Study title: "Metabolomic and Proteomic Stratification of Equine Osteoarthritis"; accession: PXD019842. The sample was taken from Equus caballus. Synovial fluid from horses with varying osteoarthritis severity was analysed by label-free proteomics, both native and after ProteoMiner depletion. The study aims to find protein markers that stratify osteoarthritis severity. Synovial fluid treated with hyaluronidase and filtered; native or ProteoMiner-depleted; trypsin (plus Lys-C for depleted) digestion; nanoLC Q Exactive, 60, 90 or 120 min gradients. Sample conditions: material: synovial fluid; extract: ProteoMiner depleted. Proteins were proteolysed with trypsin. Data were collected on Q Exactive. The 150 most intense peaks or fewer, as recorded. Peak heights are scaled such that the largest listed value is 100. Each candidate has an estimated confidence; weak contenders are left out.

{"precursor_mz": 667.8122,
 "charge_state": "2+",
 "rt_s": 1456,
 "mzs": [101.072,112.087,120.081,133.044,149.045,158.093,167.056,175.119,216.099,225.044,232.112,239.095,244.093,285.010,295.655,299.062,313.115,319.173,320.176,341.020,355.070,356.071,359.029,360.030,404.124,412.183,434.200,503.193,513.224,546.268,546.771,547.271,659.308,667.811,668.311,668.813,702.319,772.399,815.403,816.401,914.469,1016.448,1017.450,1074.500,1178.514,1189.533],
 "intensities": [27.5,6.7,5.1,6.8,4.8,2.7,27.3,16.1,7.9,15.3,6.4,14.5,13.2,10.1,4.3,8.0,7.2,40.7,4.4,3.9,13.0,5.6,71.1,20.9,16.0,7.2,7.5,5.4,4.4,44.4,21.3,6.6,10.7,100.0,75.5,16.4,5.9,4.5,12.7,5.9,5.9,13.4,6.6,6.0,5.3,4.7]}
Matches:
  (+57.02)-ADC(+57.02)VLERDGSR - 0.75
  anything else - 0.25
Marked peaks:
| m/z | ion |
|---|---|
| 667.811 | precursor^2 |
| 668.311 | precursor^2+i |
| 546.268 | y9^2 |
| 319.173 | y3 |
| 101.072 | a1 |
| 546.771 | y9^2+i |
| 668.813 | precursor^2+2i |
| 175.119 | y1 |
| 404.124 | b3 |
| 1016.448 | b8 |
| 244.093 | b2 |
| 815.403 | y7-NH3 |
| 216.099 | a2 |
| 434.200 | y4 |
| 133.044 | imm C(cam) |
| 112.087 | imm R-NH3 |
| 547.271 | y9^2+2i |
| 1017.450 | b8+i |
| 1074.500 | y9-NH3 |
| 702.319 | y6-NH3 |
| 914.469 | y8-NH3 |
| 816.401 | y7-NH3+i |
| 503.193 | b4 |
| 1189.533 | y10-NH3 |
| 320.176 | y3+i |
| 295.655 | y5^2 |
| 158.093 | y1-NH3 |